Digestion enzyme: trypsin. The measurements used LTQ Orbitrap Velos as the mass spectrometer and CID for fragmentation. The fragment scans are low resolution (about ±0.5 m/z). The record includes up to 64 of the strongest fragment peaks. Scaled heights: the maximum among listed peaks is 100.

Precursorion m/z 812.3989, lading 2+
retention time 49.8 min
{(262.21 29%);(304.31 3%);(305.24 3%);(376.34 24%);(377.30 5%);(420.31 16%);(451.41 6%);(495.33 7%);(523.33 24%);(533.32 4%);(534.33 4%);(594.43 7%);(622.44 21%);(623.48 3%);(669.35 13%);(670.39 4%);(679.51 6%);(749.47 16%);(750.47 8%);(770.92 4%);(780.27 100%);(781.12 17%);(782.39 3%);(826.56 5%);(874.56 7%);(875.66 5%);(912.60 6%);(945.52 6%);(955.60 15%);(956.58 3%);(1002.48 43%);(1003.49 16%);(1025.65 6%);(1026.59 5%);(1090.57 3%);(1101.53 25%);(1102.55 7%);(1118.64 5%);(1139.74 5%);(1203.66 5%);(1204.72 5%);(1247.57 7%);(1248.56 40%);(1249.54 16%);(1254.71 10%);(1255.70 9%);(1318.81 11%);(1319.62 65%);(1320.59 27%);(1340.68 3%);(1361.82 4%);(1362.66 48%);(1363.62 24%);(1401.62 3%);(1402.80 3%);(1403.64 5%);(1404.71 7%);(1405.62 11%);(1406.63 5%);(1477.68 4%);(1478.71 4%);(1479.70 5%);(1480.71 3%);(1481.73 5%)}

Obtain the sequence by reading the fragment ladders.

Precursor: m/z 812.3989; charge: 2+; neutral mass: 1622.783 Da.

For the y series, read from the C-terminus and start from water plus a proton (19.018):
y2 262.21: +243.19 = a gap (could be D + Q, or E + N, or G + W, or R + S, in either order)
y(n) 669.35: +407.14 = an unread stretch
y(n) 945.52: +276.17 = a gap (could be E + F, or E + M(+15.99), or L/I + Y, in either order)
y(n) 1002.48: +56.96 = G
y(n) 1101.53: +99.05 = V
y(n) 1248.56: +147.03 = F
Intact peptide (MH+) less the final y ion: 375.23 = A with the terminal +304.21

Here is the b series, read from the N-terminus and starting from a proton (1.007):
b1 376.34: +375.33 = A with the terminal +304.21
b2 523.33: +146.99 = F
b3 622.44: +99.11 = V
b4 679.51: +57.07 = G
b5 826.56: +147.05 = F
b6 955.60: +129.04 = E
b7 1118.64: +163.04 = Y
b8 1247.57: +128.93 = E
b9 1362.66: +115.09 = D
Mass difference, last b ion to MH+ minus H2O: 243.12 = a gap (could be D + Q, or E + N, or G + W, or R + S, in either order)

Together the steps give (itraq8)-AFVGFEYED{243.19}, with each open stretch written as its mass.

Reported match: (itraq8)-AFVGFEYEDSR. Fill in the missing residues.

The gap of 243.19 is SR, calculated 243.133.
Its calculated mass is 1622.788 Da, and the precursor gives 1622.783.

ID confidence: 99%
Peak assignments:
262.21: y2
669.35: y5
945.52: y7
1002.48: y8
1101.53: y9
1248.56: y10
376.34: b1
523.33: b2
622.44: b3
679.51: b4
826.56: b5
955.60: b6
1118.64: b7
1247.57: b8
1362.66: b9
495.33: a2
594.43: a3
623.48: b3 isotope
670.39: y5 isotope
956.58: b6 isotope
1003.49: y8 isotope
1102.55: y9 isotope
1249.54: y10 isotope
1363.62: b9 isotope